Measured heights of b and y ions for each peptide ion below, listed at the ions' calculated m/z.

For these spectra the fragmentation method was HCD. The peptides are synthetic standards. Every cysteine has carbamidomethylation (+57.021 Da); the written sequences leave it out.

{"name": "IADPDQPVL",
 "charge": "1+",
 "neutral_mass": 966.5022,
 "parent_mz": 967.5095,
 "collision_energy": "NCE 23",
 "msms": [[300.16, 19, "b3"], [328.22, 78, "y3"], [456.28, 74, "y4"], [512.24, 28, "b5"], [640.29, 999, "b6"], [668.36, 341, "y6"], [737.35, 75, "b7"], [783.39, 205, "y7"], [836.41, 454, "b8"]]}

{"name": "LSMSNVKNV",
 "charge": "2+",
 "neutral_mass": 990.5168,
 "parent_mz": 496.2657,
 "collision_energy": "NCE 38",
 "msms": [[118.09, 160, "y1"], [201.12, 617, "b2"], [232.13, 266, "y2"], [360.22, 999, "y3"], [459.29, 170, "y4"], [573.34, 83, "y5"], [632.31, 51, "b6"], [660.37, 296, "y6"], [791.41, 101, "y7"], [878.44, 203, "y8"]]}

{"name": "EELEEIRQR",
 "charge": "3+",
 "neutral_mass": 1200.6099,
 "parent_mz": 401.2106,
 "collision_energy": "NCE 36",
 "msms": [[175.12, 721, "y1"], [230.14, 69, "y3^2"], [259.09, 101, "b2"], [286.68, 642, "y4^2"], [303.18, 237, "y2"], [351.21, 490, "y5^2"], [372.18, 22, "b3"], [415.73, 999, "y6^2"], [459.28, 18, "y3"], [472.27, 699, "y7^2"], [536.79, 78, "y8^2"], [572.36, 14, "y4"], [701.41, 18, "y5"]]}

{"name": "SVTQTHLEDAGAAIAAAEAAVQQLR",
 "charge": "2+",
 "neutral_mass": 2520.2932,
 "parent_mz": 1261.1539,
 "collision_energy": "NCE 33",
 "msms": [[175.12, 660, "y1"], [288.20, 150, "y2"], [416.26, 540, "y3"], [544.32, 273, "y4"], [643.39, 174, "y5"], [654.32, 596, "b6"], [714.43, 156, "y6"], [767.40, 499, "b7"], [785.46, 336, "y7"], [896.45, 265, "b8"], [914.51, 193, "y8"], [985.54, 387, "y9"], [1003.03, 206, "y20^2"], [1011.47, 315, "b9"], [1056.58, 277, "y10"], [1082.51, 242, "b10"], [1127.62, 542, "y11"], [1210.57, 286, "b12"], [1240.70, 252, "y12"], [1281.61, 146, "b13"], [1311.74, 388, "y13"], [1382.78, 253, "y14"], [1394.69, 133, "b14"], [1439.80, 999, "y15"], [1510.83, 396, "y16"], [1625.86, 332, "y17"], [1754.90, 440, "y18"]]}

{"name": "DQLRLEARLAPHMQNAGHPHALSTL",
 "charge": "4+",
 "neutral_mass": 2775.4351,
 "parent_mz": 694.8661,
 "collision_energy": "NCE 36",
 "msms": [[132.10, 478, "y1"], [233.15, 492, "y2"], [244.09, 119, "b2"], [320.18, 43, "y3"], [389.56, 77, "b10^3"], [433.27, 15, "y4"], [467.60, 270, "b12^3"], [491.78, 87, "b8^2"], [504.30, 14, "y5"], [511.28, 48, "b13^3"], [513.28, 39, "b4"], [548.32, 60, "b9^2"], [553.96, 242, "b14^3"], [559.29, 23, "y11^2"], [583.84, 549, "b10^2"], [591.98, 279, "b15^3"], [615.66, 174, "b16^3"], [626.36, 35, "b5"], [632.36, 460, "b11^2"], [634.66, 209, "b17^3"], [641.36, 50, "y6"], [674.69, 68, "y19^3"], [680.35, 514, "b18^3"], [700.89, 999, "b12^2"], [712.70, 53, "b19^3"], [738.41, 162, "y7"], [755.40, 285, "y21^3"], [755.40, 285, "b6"], [758.39, 382, "b20^3"], [766.41, 248, "b13^2"], [782.07, 264, "b21^3"], [819.76, 125, "b22^3"], [830.44, 76, "b14^2"], [848.77, 52, "b23^3"], [887.46, 96, "b15^2"], [922.98, 68, "b16^2"], [932.49, 48, "y9"], [951.49, 577, "b17^2"], [1011.53, 71, "y19^2"], [1020.02, 439, "b18^2"], [1117.57, 32, "y11"]]}

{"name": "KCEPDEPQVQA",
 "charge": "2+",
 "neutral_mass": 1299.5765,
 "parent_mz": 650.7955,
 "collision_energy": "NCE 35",
 "msms": [[218.11, 468, "y2"], [289.13, 85, "b2"], [317.18, 136, "y3"], [380.15, 34, "b6^2"], [418.18, 307, "b3"], [428.68, 66, "b7^2"], [445.24, 9, "y4"], [492.71, 109, "b8^2"], [515.23, 24, "b4"], [630.26, 250, "b5"], [759.30, 999, "b6"], [856.35, 66, "b7"], [883.42, 17, "y8"], [984.41, 590, "b8"], [1083.48, 229, "b9"]]}

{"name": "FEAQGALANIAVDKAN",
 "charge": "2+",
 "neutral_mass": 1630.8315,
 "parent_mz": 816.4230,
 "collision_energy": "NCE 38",
 "msms": [[133.06, 42, "y1"], [204.10, 51, "y2"], [277.12, 999, "b2"], [332.19, 247, "y3"], [348.16, 257, "b3"], [447.22, 282, "y4"], [476.21, 48, "b4"], [533.24, 20, "b5"], [546.29, 113, "y5"], [604.27, 25, "b6"], [617.33, 134, "y6"], [717.36, 10, "b7"], [730.41, 31, "y7"], [788.39, 10, "b8"], [844.45, 40, "y8"], [902.44, 8, "b9"], [915.49, 47, "y9"], [1015.52, 4, "b10"], [1028.57, 27, "y10"], [1099.61, 13, "y11"], [1156.63, 40, "y12"], [1284.69, 5, "y13"], [1355.73, 9, "y14"]]}

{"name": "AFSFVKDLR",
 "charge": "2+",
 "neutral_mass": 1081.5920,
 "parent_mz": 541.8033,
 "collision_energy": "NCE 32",
 "msms": [[175.12, 78, "y1"], [219.11, 225, "b2"], [266.17, 9, "y4^2"], [288.20, 999, "y2"], [306.14, 131, "b3"], [315.70, 33, "y5^2"], [389.23, 97, "y6^2"], [403.23, 90, "y3"], [432.75, 348, "y7^2"], [453.21, 31, "b4"], [506.28, 146, "y8^2"], [531.32, 248, "y4"], [552.28, 17, "b5"], [630.39, 281, "y5"], [777.46, 153, "y6"], [795.40, 190, "b7"], [864.49, 519, "y7"], [1011.56, 16, "y8"]]}

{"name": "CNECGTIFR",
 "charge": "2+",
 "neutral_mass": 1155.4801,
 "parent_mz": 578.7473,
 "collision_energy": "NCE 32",
 "msms": [[175.12, 550, "y1"], [275.08, 479, "b2"], [322.19, 380, "y2"], [404.12, 408, "b3"], [435.27, 84, "y3"], [536.32, 116, "y4"], [593.34, 921, "y5"], [753.37, 999, "y6"], [882.41, 808, "y7"], [996.46, 228, "y8"]]}

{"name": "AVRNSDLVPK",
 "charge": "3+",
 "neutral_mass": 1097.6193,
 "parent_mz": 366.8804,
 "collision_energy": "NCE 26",
 "msms": [[122.59, 4, "y2^2"], [147.11, 147, "y1"], [171.11, 38, "b2"], [172.12, 6, "y3^2"], [221.13, 11, "b4^2"], [228.66, 10, "y4^2"], [244.17, 999, "y2"], [264.65, 21, "b5^2"], [322.16, 82, "b6^2"], [327.21, 30, "b3"], [343.23, 182, "y3"], [441.26, 76, "b4"], [456.32, 98, "y4"], [464.76, 164, "y8^2"], [476.76, 9, "b9^2"], [514.30, 111, "y9^2"], [528.29, 57, "b5"], [571.34, 50, "y5"], [643.32, 382, "b6"], [658.38, 27, "y6"], [756.40, 195, "b7"]]}

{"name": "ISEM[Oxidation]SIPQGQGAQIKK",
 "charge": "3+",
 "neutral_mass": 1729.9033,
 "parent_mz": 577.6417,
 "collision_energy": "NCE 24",
 "msms": [[147.11, 32, "y1"], [201.12, 187, "b2"], [275.21, 26, "y2"], [322.71, 14, "y6^2"], [330.17, 31, "b3"], [386.74, 12, "y7^2"], [388.29, 11, "y3"], [415.25, 50, "y8^2"], [477.20, 63, "b4"], [479.28, 12, "y9^2"], [516.35, 13, "y4"], [527.80, 866, "y10^2"], [564.23, 78, "b5"], [584.35, 79, "y11^2"], [587.39, 13, "y5"], [627.86, 246, "y12^2"], [644.41, 92, "y6"], [677.32, 101, "b6"], [701.38, 359, "y13^2"], [765.90, 539, "y14^2"], [772.47, 19, "y7"], [774.37, 8, "b7"], [809.42, 999, "y15^2"], [829.49, 111, "y8"], [902.43, 6, "b8"], [957.55, 15, "y9"], [1054.60, 189, "y10"], [1167.68, 3, "y11"], [1254.72, 6, "y12"], [1343.63, 4, "b13"]]}

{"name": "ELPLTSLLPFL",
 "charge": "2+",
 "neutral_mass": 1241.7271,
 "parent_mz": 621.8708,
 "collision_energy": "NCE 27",
 "msms": [[132.10, 147, "y1"], [243.13, 96, "b2"], [279.17, 164, "y2"], [340.19, 18, "b3"], [376.22, 999, "y3"], [489.31, 99, "y4"], [641.35, 25, "b6"], [754.43, 103, "b7"], [867.52, 194, "b8"], [964.57, 21, "b9"], [1000.61, 87, "y9"], [1111.64, 16, "b10"]]}

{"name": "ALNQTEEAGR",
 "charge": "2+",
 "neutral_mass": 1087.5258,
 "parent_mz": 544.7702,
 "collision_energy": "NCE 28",
 "msms": [[175.12, 37, "y1"], [185.13, 527, "b2"], [232.14, 163, "y2"], [299.17, 225, "b3"], [303.18, 199, "y3"], [331.66, 8, "y6^2"], [395.69, 62, "y7^2"], [427.23, 103, "b4"], [432.22, 266, "y4"], [452.71, 590, "y8^2"], [509.25, 114, "y9^2"], [528.28, 66, "b5"], [561.26, 514, "y5"], [657.32, 12, "b6"], [662.31, 999, "y6"], [786.36, 10, "b7"], [790.37, 371, "y7"], [857.40, 8, "b8"], [904.41, 707, "y8"], [914.42, 5, "b9"], [1017.50, 7, "y9"]]}